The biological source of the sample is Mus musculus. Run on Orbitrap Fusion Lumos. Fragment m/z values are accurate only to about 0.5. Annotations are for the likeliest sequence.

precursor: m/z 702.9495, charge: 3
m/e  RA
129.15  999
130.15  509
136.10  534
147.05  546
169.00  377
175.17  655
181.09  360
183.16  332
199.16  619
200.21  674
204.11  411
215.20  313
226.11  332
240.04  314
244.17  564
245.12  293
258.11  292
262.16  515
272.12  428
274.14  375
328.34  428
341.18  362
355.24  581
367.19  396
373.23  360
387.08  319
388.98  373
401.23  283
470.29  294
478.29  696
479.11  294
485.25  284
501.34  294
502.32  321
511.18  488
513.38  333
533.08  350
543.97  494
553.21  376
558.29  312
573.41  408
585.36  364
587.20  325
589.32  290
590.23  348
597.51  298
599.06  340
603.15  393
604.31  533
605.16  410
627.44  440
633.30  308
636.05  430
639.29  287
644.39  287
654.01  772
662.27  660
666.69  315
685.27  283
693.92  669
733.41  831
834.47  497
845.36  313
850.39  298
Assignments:
| m/z | ion |
|---|---|
| 175.17 | y1 |
| 262.16 | y2 |
| 478.29 | y4 |
| 479.11 | y4 M+1 |
| 633.30 | b6 |
| 662.27 | y6-98 |
Top hit: ESESEAKLDGETAS[Phospho]DSESR
Chance of being right: 0.70
Runners-up: ESESEAKLDGETASDS[Phospho]ESR, 0.15; something unlisted, 0.15
The peaks do not settle the modification site.
Taxon: Mus musculus